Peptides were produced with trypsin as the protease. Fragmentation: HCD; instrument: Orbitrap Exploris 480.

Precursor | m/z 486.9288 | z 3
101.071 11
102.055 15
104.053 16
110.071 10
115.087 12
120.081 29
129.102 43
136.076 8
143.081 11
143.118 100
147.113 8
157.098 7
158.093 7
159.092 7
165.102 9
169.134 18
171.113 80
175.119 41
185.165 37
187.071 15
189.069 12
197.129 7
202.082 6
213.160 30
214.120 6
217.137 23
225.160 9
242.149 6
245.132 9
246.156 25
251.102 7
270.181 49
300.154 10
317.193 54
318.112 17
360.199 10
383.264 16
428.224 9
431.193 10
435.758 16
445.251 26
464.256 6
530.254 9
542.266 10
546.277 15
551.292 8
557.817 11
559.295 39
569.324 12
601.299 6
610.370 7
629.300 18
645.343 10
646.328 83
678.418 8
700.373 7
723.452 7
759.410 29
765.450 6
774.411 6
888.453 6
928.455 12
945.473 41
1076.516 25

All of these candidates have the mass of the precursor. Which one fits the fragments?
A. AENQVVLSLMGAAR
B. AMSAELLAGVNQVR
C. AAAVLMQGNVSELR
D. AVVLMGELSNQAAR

D, i.e. AVVLMGELSNQAAR. Matched b and y ions stand at 4 for A, 1 for B, 4 for C and 14 for D.

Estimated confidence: high, 99%
Peak labels:
mz,ion
101.071,immonium Q
102.055,immonium E
104.053,immonium M
115.087,internal AA-CO
143.081,internal AA
143.118,a2
158.093,y1-NH3
171.113,b2
175.119,y1
185.165,internal VL-CO
187.071,internal GE
189.069,internal MG
202.082,internal SN
213.160,internal VL
217.137,internal LM-CO
245.132,internal LM
246.156,y2
270.181,b3
300.154,internal GEL
317.193,y3
318.112,internal MGE
383.264,b4
428.224,y4-NH3
431.193,internal LMGE
445.251,y4
542.266,y5-NH3
559.295,y5
629.300,y6-NH3
646.328,y6
700.373,b7
759.410,y7
888.453,y8
928.455,y9-NH3
945.473,y9
1076.516,y10